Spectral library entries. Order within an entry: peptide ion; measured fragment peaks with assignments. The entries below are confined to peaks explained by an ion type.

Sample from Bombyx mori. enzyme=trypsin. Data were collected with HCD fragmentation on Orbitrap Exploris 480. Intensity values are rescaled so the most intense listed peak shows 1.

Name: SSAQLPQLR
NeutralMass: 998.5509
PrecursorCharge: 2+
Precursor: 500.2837
ions:
  147.077: 0.153  # a2
  157.061: 0.154  # b2-H2O
  175.072: 0.183  # b2
  175.119: 0.224  # y1
  200.103: 0.253  # internal AQ
  226.119: 0.071  # internal PQ
  228.098: 0.183  # b3-H2O
  257.162: 0.062  # y4++
  288.203: 0.092  # y2
  374.166: 0.092  # b4
  496.288: 0.076  # y4-NH3
  513.316: 1.000  # y4
  626.400: 0.380  # y5
  737.437: 0.096  # y6-NH3
  754.462: 0.222  # y6
  825.498: 0.172  # y7
Confidence: high

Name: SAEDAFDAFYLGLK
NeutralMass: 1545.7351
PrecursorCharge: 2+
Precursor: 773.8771
ions:
  159.077: 1.000  # b2
  171.114: 0.116  # internal LG
  173.092: 0.091  # internal AE-CO
  187.071: 0.106  # internal DA
  201.087: 0.135  # internal AE
  219.113: 0.078  # internal AF
  227.067: 0.142  # internal ED-H2O
  245.077: 0.265  # internal ED
  260.197: 0.077  # y2
  263.104: 0.076  # internal FD
  270.109: 0.095  # b3-H2O
  288.119: 0.173  # b3
  298.104: 0.099  # internal AED-H2O
  316.114: 0.231  # internal AED
  317.219: 0.484  # y3
  385.136: 0.116  # b4-H2O
  403.148: 0.241  # b4
  430.303: 0.374  # y4
  456.172: 0.086  # b5-H2O
  474.184: 0.112  # b5
  593.368: 0.295  # y5
  740.436: 0.217  # y6
  811.475: 0.292  # y7
  926.501: 0.502  # y8
  1073.568: 0.496  # y9
  1144.607: 0.218  # y10
  1259.635: 0.210  # y11
Confidence: high

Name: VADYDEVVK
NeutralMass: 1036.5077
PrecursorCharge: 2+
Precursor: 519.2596
ions:
  129.102: 0.318  # y1-H2O
  130.087: 0.100  # y1-NH3
  136.076: 0.053  # immonium Y
  143.118: 0.123  # a2
  147.113: 0.363  # y1
  171.113: 0.061  # b2
  246.182: 0.025  # y2
  258.145: 1.000  # a3
  286.140: 0.030  # b3
  523.168: 0.038  # internal DYDE
  752.378: 0.038  # y6
  867.411: 0.081  # y7
  938.448: 0.069  # y8
Confidence: high

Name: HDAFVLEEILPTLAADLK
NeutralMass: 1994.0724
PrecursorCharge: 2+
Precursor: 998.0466
ions:
  253.094: 1.000  # b2
  260.198: 0.226  # y2
  294.181: 0.103  # internal LPT-H2O
  306.119: 0.339  # b3-H2O
  312.193: 0.095  # internal LPT
  324.130: 0.496  # b3
  334.138: 0.091  # internal DAF
  375.227: 0.153  # y3
  383.231: 0.107  # internal PTLA
  443.203: 0.263  # a4
  446.262: 0.254  # y4
  471.198: 0.771  # b4
  517.302: 0.259  # y5
  542.272: 0.243  # a5
  570.270: 0.688  # b5
  683.366: 0.327  # b12++
  812.393: 0.307  # b7
  828.490: 0.933  # y8
  941.420: 0.229  # b8
  941.582: 0.281  # y9
  1054.530: 0.431  # b9
  1167.611: 0.463  # b10
  1183.688: 0.164  # y11
  1312.720: 0.287  # y12
  1425.820: 0.410  # y13
  1524.886: 0.128  # y14
  1671.980: 0.111  # y15
Confidence: high